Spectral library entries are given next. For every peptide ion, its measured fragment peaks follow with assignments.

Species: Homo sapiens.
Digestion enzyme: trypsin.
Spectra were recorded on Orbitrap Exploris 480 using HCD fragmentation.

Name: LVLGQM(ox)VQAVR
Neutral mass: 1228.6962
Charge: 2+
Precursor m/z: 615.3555
185.165 | 100 <a2>; 213.159 | 81 <b2>; 953.551 | 61 <y9-CH4SO>; 840.467 | 52 <y8-CH4SO>; 904.465 | 47 <y8>; 769.431 | 43;
1017.550 | 39 <y9>; 833.428 | 38; 175.119 | 21 <y1>; 719.385 | 21 <y6>; 648.347 | 18; 326.243 | 16 <b3>;
655.390 | 16 <y6-CH4SO>; 157.133 | 15; 185.132 | 13; 120.080 | 12; 159.113 | 11; 584.350 | 11;
129.102 | 11; 136.076 | 11; 520.291 | 8; 274.187 | 7 <y2>; 228.485 | 7; 299.173 | 6 <internal-LGQ>;
915.431 | 6; 186.088 | 6 <internal-GQ>; 373.257 | 6; 887.436 | 5 <y8-NH3>; 228.452 | 5; 729.367 | 5;
158.093 | 5 <y1-NH3>; 936.528 | 4; 707.329 | 4; 1000.523 | 4 <y9-NH3>; 397.281 | 3; 147.113 | 3;
284.196 | 3; 752.406 | 3; 296.172 | 3; 456.293 | 3
Reliability: 99%